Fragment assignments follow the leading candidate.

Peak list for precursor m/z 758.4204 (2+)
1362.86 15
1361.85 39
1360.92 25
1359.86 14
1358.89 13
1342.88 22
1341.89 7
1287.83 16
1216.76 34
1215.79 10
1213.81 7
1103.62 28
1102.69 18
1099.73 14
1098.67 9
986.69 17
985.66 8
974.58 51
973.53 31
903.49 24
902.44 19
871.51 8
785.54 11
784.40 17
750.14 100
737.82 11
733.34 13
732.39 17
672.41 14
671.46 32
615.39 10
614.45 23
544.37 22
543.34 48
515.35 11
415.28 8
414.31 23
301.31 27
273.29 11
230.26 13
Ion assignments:
* 732.39 = y6
* 902.44 = y8 +GL
* 973.53 = y9 +A
* 1102.69 = y10 +E
* 1215.79 = y11 +L
* 301.31 = b1 +[TMT6plex]-A
* 414.31 = b2 +L
* 543.34 = b3 +E
* 614.45 = b4 +A
* 671.46 = b5 +G
* 784.40 = b6 +L
* 871.51 = b7 +S
* 985.66 = b8 +N
* 1098.67 = b9 +I
* 1341.89 = b11 +NE
* 273.29 = a1
* 515.35 = a3
* 415.28 = b2+i
* 544.37 = b3+i
* 615.39 = b4+i
* 672.41 = b5+i
* 785.54 = b6+i
Peptide call: [TMT6plex]-ALEAGLSNINER
Confidence: 99%
Modifications: a TMT 6/10/11-plex tag on the N-terminus
Monoisotopic mass: 1514.8256 Da
Precursor error: +0.5 ppm
Cleavages seen: 10 of 11
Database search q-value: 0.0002
From protein: Coatomer subunit gamma (PAPYR_2264, A0ABQ8UPY7)
Residues: 334-345
Organism: Paratrimastix pyriformis

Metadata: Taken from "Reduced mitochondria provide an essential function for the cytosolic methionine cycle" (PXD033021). In terms of species, the sample is from Paratrimastix pyriformis. Experimental condition: material: cells; tmt channels: differential centrifugation subcellular fractions (LOPIT). Enzyme: trypsin. The spectra come from Orbitrap Fusion, and fragmentation was by CID. Expect fragment mass errors of up to 0.5 m/z.